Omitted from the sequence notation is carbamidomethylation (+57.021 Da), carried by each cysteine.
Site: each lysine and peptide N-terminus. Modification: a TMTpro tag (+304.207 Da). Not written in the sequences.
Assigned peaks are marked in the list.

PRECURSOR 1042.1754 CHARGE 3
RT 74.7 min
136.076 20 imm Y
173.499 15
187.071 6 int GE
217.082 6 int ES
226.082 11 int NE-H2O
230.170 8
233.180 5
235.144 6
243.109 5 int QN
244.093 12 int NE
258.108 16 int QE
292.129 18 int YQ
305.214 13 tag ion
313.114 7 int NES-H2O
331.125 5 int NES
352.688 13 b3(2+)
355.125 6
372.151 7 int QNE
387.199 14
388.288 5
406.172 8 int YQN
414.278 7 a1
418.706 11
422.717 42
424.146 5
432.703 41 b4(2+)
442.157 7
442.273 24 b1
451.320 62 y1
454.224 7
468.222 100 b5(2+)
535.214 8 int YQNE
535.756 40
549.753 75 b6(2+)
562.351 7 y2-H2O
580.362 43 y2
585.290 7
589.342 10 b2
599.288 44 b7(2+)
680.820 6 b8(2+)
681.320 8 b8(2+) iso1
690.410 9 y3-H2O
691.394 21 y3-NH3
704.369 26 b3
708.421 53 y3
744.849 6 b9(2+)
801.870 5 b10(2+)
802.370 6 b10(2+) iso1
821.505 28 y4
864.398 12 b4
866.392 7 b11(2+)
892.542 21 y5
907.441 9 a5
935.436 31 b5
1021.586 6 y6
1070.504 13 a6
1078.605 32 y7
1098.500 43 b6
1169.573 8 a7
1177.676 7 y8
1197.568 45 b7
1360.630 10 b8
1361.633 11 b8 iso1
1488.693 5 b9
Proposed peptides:
* HFDCAYVYQNESEVGEAIQEK	0.99
Modifications: only the fixed ones; Molecular formula: C125[13C]14H208N30[15N]4O45S; Calculated mass: 3123.5105 Da; Precursor mass error: -1.9 ppm; Matched intensity: 85%; Bond coverage: 19 of 20; Measured neutral mass: 3123.504 Da

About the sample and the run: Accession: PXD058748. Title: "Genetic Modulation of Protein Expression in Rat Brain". The sample comes from Rattus norvegicus. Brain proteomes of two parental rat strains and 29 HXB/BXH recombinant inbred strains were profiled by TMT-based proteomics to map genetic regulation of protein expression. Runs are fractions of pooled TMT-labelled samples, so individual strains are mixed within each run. Sample details: material: whole brain. Proteins were subjected to digestion with trypsin. The fragmentation method was HCD, and the measurements were made on Orbitrap Fusion.